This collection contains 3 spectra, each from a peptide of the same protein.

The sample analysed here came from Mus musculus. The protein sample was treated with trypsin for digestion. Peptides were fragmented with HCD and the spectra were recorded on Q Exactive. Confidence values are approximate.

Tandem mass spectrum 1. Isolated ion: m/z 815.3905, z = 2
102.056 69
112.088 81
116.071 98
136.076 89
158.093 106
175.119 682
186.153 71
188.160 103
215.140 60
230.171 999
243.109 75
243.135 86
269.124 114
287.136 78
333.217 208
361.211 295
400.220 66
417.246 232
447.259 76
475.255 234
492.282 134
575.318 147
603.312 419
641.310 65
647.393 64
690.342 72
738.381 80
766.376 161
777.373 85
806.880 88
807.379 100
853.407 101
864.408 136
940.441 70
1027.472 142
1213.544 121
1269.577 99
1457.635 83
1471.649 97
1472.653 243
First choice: (tmt)-MNQYSSSGELER (confidence 99%)
What each peak is:
- imm(E), 102.056
- imm(R-NH3), 112.088
- imm(Y), 136.076
- y1-NH3, 158.093
- y1, 175.119
- int EL-CO, 215.140
- tag ion, 230.171
- int NQ, 243.109
- int EL, 243.135
- y2-NH3, 287.136
- a1, 333.217
- b1, 361.211
- y3-NH3, 400.220
- y3, 417.246
- a2, 447.259
- b2, 475.255
- a3, 575.318
- b3, 603.312
- y6, 690.342
- a4, 738.381
- b4, 766.376
- y7, 777.373
- prec-NH3++, 806.880
- prec-NH3++ isotope, 807.379
- b5, 853.407
- y8, 864.408
- b6, 940.441
- b7, 1027.472
- b9, 1213.544
- y11, 1269.577

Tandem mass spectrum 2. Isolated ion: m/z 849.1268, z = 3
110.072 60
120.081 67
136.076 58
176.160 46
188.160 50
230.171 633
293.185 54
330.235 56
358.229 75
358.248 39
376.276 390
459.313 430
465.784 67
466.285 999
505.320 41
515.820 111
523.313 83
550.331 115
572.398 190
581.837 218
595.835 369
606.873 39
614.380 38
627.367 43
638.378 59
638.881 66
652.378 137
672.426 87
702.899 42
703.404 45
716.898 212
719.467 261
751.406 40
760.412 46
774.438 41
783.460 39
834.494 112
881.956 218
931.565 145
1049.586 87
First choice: (tmt)-QK(tmt)TDVC(cam)LESQDFLM(ox)K(tmt) (confidence 99%)
What each peak is:
- imm(F), 120.081
- tag ion, 230.171
- a1, 330.235
- b1, 358.229
- b2++, 358.248
- y1, 376.276
- y2-CH4SO, 459.313
- b4++, 466.285
- b5++, 515.820
- y2, 523.313
- y3-CH4SO, 572.398
- b6++, 595.835
- b7++, 652.378
- b8++, 716.898
- y4-CH4SO, 719.467
- b9-H2O++, 751.406
- b9++, 760.412
- y4, 783.460
- y5-CH4SO, 834.494
- b11++, 881.956
- b4, 931.565
- y7-CH4SO, 1049.586

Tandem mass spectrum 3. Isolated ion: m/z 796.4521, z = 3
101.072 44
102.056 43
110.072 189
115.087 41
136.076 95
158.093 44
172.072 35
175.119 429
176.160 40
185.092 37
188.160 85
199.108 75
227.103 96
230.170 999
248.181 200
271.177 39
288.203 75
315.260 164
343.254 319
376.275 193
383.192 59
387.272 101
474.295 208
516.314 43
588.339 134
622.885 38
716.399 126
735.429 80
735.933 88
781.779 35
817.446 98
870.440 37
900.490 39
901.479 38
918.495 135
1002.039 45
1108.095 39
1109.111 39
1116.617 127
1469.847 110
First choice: (tmt)-LMNQTTPEIQK(tmt)EEVIR (confidence 99%)
What each peak is:
- imm(Q), 101.072
- imm(E), 102.056
- y1-NH3, 158.093
- y1, 175.119
- int TP, 199.108
- int PE, 227.103
- tag ion, 230.170
- y2-NH3, 271.177
- y2, 288.203
- a1, 315.260
- b1, 343.254
- y3, 387.272
- b2, 474.295
- y4, 516.314
- b3, 588.339
- b4, 716.399
- y10++, 735.429
- y10++ isotope, 735.933
- b5, 817.446
- b6, 918.495
- y10, 1469.847

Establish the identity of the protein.
Xin actin-binding repeat-containing protein 2 (Xirp2, Q4U4S6).